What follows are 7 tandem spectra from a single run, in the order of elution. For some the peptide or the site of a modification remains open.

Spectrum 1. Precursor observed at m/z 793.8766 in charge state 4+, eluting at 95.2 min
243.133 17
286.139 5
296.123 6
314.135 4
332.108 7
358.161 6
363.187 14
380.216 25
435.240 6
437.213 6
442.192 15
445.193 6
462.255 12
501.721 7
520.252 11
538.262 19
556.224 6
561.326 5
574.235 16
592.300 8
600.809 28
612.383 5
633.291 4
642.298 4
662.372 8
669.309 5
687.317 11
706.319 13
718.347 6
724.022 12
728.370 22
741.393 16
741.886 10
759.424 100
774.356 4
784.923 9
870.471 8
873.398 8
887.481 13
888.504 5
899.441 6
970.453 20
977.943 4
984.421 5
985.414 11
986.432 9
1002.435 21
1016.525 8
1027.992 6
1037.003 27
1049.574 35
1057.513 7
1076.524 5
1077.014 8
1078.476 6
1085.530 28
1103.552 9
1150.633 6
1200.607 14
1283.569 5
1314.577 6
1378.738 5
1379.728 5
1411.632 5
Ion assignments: 363.187: y3, 462.255: y4, 561.326: y5, 662.372: y6, 759.424: y7, 380.216: y7^2, 887.481: y8, 1016.525: y9, 1103.552: y10, 1200.607: y11, 600.809: y11^2, 1037.003: y20^2, 1085.530: y21^2, 724.022: y21^3, 243.133: b2, 358.161: b3, 445.193: b4, 574.235: b5, 687.317: b6, 774.356: b7, 1002.435: b9, 1078.476: b21^2, 435.240: y8-H2O^2, 592.300: y11-NH3^2, 1027.992: y20-H2O^2, 1076.524: y21-H2O^2, 1077.014: y21-NH3^2, 556.224: b5-H2O, 669.309: b6-H2O, 984.421: b9-H2O, 985.414: b9-NH3, 296.123: int PSE-H2O, 314.135: int PSE, 332.108: int EDS, 442.192: int PSEQ
First choice: IEDSEISNNPPGSTKEDASPSEQPTVVSEK via the M+1 peak, probability 99%
Theoretical neutral mass: 3170.4739 Da; Neutral mass: 3171.477 Da (M+1 peak)

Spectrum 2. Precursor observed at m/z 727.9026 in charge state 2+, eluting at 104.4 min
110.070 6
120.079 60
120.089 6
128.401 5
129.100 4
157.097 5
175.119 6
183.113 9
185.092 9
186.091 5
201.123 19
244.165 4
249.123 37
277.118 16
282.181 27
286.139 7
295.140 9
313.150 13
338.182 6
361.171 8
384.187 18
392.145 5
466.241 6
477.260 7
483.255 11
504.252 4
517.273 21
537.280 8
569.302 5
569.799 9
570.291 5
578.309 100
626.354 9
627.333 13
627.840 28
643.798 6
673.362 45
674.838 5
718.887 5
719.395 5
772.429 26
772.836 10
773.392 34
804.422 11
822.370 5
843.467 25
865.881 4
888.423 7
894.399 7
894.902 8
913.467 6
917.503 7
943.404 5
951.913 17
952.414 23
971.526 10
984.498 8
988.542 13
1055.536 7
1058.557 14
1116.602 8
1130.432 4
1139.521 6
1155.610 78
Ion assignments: 361.171: y4, 517.273: y5, 673.362: y7, 772.429: y8, 843.467: y9, 971.526: y10, 1058.557: y11, 1155.610: y12, 578.309: y12^2, 627.840: y13^2, 201.123: b2, 477.260: y10-H2O^2, 569.302: y12-H2O^2, 569.799: y12-NH3^2, 183.113: b2-H2O, 282.181: b3-H2O, 129.100: int VG-CO, 157.097: int VG, 185.092: int PS, 295.140: int PSQ-H2O, 313.150: int PSQ, 384.187: int PSQA, 483.255: int PSQAV
First choice: ISVPSQAVGVRPSAS, probability 99%
Theoretical neutral mass: 1453.7889 Da; Precursor error: +1.2 ppm; Neutral mass: 1453.791 Da

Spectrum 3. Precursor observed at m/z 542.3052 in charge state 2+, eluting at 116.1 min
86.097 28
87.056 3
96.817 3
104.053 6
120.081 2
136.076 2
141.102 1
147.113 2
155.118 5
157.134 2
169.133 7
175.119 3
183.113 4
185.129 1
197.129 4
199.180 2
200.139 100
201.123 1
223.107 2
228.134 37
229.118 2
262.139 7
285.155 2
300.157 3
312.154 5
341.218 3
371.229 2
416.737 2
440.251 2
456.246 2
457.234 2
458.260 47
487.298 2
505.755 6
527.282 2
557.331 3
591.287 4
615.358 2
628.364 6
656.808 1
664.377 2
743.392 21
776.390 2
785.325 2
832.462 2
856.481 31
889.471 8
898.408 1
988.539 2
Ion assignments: 147.113: y1, 262.139: y2, 458.260: y4, 557.331: y5, 628.364: y6, 743.392: y7, 856.481: y8, 228.134: b2, 341.218: b3, 456.246: b4, 527.282: b5, 440.251: y4-H2O, 87.056: a1, 200.139: a2, 169.133: int VP-CO, 197.129: int VP, 201.123: int ID-CO, 229.118: int ID, 300.157: int IDA, 312.154: int PVD, 86.097: imm L/I
First choice: (cam)-GLIDAVPVDK, probability 70% / anything else, probability 30%
Neutral mass: 1082.596 Da

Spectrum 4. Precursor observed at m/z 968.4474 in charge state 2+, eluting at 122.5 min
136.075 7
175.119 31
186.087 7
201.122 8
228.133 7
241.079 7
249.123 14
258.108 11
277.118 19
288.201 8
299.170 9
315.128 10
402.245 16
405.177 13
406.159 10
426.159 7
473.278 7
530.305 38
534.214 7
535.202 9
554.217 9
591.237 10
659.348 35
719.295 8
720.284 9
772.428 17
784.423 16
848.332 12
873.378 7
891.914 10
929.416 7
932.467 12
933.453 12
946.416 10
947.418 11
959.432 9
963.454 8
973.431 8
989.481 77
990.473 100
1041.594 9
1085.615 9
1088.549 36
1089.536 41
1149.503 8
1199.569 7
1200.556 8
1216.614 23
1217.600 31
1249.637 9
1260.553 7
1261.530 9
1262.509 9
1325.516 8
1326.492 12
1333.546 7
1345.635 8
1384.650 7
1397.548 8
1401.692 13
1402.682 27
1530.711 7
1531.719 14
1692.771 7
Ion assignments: 175.119: y1, 288.201: y2, 402.245: y3, 473.278: y4, 530.305: y5, 659.348: y6, 772.428: y7, 932.467: y8, 989.481: y9, 1088.549: y10, 1216.614: y11, 1345.635: y12, 1402.682: y13, 1531.719: y14, 277.118: b2, 405.177: b3, 534.214: b4, 591.237: b5, 720.284: b6, 848.332: b7, 947.418: b8, 1199.569: y11-NH3, 1384.650: y13-H2O, 929.416: b8-H2O, 249.123: a2, 959.432: prec-H2O^2, 186.087: int AN, 228.133: int QV, 258.108: int EQ, 299.170: int ANL, 315.128: int QEG
First choice: FEQEGQ(deam)QVGC(cam)IEGANLR, probability 65% / FEQEGQQ(deam)VGC(cam)IEGANLR, probability 30%
Neutral mass: 1934.880 Da

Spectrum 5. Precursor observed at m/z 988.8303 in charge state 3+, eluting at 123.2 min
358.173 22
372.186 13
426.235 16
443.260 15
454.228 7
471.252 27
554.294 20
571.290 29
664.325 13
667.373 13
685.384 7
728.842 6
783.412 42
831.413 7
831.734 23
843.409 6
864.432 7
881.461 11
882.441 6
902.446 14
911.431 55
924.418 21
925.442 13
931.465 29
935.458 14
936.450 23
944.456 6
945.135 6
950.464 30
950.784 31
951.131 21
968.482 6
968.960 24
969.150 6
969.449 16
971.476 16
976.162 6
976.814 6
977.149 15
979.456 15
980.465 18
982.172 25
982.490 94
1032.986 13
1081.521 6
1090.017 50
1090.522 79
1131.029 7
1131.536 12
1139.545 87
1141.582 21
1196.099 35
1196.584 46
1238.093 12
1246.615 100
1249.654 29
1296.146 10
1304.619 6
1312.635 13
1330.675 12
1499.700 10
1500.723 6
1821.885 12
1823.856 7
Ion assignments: 783.412: y6, 1141.582: y9, 571.290: y9^2, 664.325: y11^2, 728.842: y12^2, 911.431: y15^2, 968.960: y16^2, 1032.986: y17^2, 1090.017: y18^2, 1139.545: y19^2, 1196.099: y20^2, 1246.615: y21^2, 1296.146: y22^2, 950.464: y25^3, 372.186: b4, 471.252: b5, 685.384: b7, 1821.885: b17, 1090.522: b20^2, 1131.029: y19-NH3^2, 1238.093: y21-NH3^2, 454.228: b5-NH3, 554.294: b6-H2O, 667.373: b7-H2O, 881.461: b9-NH3, 902.446: b17-H2O^2, 1081.521: b20-H2O^2, 443.260: a5, 982.172: prec-H2O^3, 982.490: prec-NH3^3, 358.173: int NKD, 1131.536: y19-NH3^2+i
First choice: IGSNVTIVNKDHVEEADRSDQGFYIR via the M+2 peak, probability 90%
Theoretical neutral mass: 2961.4581 Da; Neutral mass: 2963.469 Da (M+2 peak)

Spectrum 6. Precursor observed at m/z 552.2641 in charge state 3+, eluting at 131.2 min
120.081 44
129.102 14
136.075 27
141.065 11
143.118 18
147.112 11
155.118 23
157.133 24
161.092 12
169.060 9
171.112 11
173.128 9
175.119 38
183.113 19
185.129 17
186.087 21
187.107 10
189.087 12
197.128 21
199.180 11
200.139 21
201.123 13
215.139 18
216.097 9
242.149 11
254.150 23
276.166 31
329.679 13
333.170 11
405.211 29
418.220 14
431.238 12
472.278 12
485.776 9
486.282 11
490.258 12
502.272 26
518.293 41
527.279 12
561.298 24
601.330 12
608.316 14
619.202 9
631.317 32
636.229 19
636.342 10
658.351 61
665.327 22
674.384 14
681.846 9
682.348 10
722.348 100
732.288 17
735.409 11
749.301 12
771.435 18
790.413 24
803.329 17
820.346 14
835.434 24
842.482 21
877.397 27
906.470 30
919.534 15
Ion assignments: 175.119: y1, 276.166: y2, 405.211: y3, 518.293: y4, 665.327: y5, 333.170: y5^2, 722.348: y6, 835.434: y7, 418.220: y7^2, 906.470: y8, 186.087: b2, 636.229: b6, 820.346: b8, 601.330: y5-CH4SO, 658.351: y6-CH4SO, 771.435: y7-CH4SO, 169.060: b2-NH3, 619.202: b6-NH3, 732.288: b7-NH3, 803.329: b8-NH3, 242.149: int GIA
First choice: ANETM(diox)GIALGM(ox)IETR, probability 85% / anything else, probability 15%
Theoretical neutral mass: 1653.7702 Da; Precursor error: +0.2 ppm; Neutral mass: 1653.770 Da

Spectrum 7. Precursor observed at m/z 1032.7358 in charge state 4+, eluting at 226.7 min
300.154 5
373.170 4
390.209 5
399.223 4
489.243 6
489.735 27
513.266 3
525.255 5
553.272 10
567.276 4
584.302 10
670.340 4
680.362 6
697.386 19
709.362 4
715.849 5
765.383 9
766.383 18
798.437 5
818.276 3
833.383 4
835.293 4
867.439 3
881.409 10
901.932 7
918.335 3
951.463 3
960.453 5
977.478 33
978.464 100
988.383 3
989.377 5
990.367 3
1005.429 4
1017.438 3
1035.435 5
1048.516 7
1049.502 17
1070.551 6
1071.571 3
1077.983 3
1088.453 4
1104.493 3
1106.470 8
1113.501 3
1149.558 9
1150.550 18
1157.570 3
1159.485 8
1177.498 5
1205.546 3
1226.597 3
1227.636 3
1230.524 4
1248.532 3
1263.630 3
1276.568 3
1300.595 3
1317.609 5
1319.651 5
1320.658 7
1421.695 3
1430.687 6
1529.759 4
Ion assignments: 390.209: y3, 553.272: y4, 709.362: y6, 766.383: y7, 881.409: y8, 978.464: y9, 489.735: y9^2, 1049.502: y10, 525.255: y10^2, 1150.550: y11, 1263.630: y12, 1320.658: y13, 1421.695: y14, 1077.983: y20^2, 1113.501: y21^2, 300.154: b3, 399.223: b4, 513.266: b5, 584.302: b6, 697.386: b7, 798.437: b8, 1070.551: b11, 1157.570: b12, 1317.609: b13, 1430.687: b14, 1529.759: b15, 960.453: y9-H2O, 1104.493: y21-H2O^2, 567.276: b6-NH3, 680.362: b7-NH3, 1300.595: b13-NH3, 373.170: int VSDA
First choice: LDAVNAITSNASC(cam)IVSDAVAGIC(cam)C(cam)ENTGLTAPN(deam)GGVYTNR via the M+1 peak, probability 90%
Theoretical neutral mass: 4125.9042 Da; Neutral mass: 4126.914 Da (M+1 peak)

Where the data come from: Conditions of this sample: organism: Synechococcus; treatment: cyanophage infection. Digestion: trypsin. The peptide ions were fragmented by HCD; the mass spectrometer was Q Exactive.